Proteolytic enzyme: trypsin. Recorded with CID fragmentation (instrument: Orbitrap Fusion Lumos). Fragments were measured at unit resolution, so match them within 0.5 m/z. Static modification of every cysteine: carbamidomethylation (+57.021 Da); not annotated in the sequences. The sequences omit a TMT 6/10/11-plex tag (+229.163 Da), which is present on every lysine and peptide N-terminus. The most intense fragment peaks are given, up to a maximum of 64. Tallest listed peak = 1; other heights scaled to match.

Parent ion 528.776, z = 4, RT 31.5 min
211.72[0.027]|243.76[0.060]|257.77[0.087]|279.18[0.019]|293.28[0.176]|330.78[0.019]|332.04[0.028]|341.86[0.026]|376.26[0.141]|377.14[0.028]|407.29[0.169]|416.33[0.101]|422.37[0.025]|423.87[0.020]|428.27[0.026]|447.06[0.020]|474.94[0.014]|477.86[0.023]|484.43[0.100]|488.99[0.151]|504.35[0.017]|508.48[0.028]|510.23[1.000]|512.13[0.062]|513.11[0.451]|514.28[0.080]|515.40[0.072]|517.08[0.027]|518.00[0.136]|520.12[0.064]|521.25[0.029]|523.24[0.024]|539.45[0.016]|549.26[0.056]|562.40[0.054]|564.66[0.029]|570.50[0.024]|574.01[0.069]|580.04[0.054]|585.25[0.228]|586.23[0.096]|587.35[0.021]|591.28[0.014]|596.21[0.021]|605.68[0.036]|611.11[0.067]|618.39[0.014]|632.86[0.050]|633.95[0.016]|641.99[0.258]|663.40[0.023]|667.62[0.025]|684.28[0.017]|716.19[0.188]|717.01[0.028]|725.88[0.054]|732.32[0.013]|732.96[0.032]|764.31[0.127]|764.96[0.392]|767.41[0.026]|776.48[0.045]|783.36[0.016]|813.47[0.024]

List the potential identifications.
{"M(+15.99)HAPPINMESVHM(+15.99)K": 0.98}

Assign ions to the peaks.
510.23 = y11+++; 585.25 = b3; 716.19 = y10++; 293.28 = b3++; 376.26 = y1; 764.31 = y11++; 586.23 = b3 isotope; 257.77 = b2++; 523.24 = y2

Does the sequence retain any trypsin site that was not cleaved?
Zero.

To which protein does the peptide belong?
Coatomer subunit delta (ARCN1, P48444), residues 264 to 277.

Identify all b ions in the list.
b2 and b3.